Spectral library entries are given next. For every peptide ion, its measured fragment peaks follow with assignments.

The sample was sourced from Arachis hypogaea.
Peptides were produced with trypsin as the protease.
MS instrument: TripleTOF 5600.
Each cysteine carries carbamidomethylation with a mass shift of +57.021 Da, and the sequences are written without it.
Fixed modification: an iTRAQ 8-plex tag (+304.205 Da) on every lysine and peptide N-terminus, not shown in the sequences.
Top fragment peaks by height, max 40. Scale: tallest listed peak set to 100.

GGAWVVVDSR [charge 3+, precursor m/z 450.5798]
{110.072, 21.8}
{130.065, 31.9}
{132.081, 13.0}
{143.101, 8.4}
{145.104, 7.1}
{147.109, 7.3}
{158.093, 21.3} (y1-NH3)
{159.091, 71.5} (Imm-W)
{170.058, 6.5}
{171.149, 12.0}
{175.118, 19.1} (y1)
{187.088, 11.0}
{201.183, 24.8}
{203.185, 7.9}
{219.195, 13.1}
{245.127, 11.5} (y2-NH3)
{258.161, 6.8}
{262.151, 100.0} (y2)
{305.211, 29.2} (intact tag)
{323.220, 7.1}
{360.148, 6.8} (y3-NH3)
{362.231, 17.2} (b1)
{362.247, 10.7}
{377.179, 15.0} (y3)
{391.258, 7.6} (a2)
{419.253, 43.5} (b2)
{459.223, 5.5} (y4-NH3)
{462.281, 23.7}
{462.301, 28.7} (a3)
{462.321, 8.1}
{476.244, 17.4} (y4)
{490.287, 52.5} (b3)
{490.311, 13.2}
{575.305, 22.9} (y5)
{575.326, 23.7}
{648.354, 6.7}
{648.379, 14.0} (a4)
{674.382, 12.0} (y6)
{676.356, 12.5}
{676.376, 21.2} (b4)
Confidence: confident

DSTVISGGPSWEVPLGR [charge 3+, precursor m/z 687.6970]
{136.075, 41.6}
{143.102, 32.0}
{145.102, 36.6}
{159.091, 33.6} (Imm-W)
{175.120, 33.5} (y1)
{201.182, 74.1}
{219.193, 63.7}
{305.209, 40.2}
{317.118, 69.3}
{388.151, 86.1}
{404.273, 37.9}
{406.167, 26.2}
{420.231, 26.3} (y7-NH3²⁺)
{442.277, 86.9} (y4)
{451.317, 79.5}
{508.308, 28.0}
{508.334, 100.0}
{535.198, 48.0}
{535.219, 27.8}
{541.333, 27.0}
{590.291, 27.6}
{590.318, 32.7} (b3-H2O)
{606.230, 40.1}
{608.312, 42.3} (b3)
{621.404, 35.0}
{621.428, 35.7}
{653.319, 26.9}
{653.337, 35.7}
{670.393, 45.9} (y6)
{707.373, 70.8}
{707.401, 44.9} (b4)
{768.492, 38.8}
{820.458, 23.2} (b5)
{856.450, 24.8}
{856.488, 30.6} (y7)
{943.486, 24.8} (y8)
{968.574, 27.1}
{1040.558, 29.9} (y9)
{1154.606, 29.0} (y11)
{1374.828, 25.5}
Confidence: confident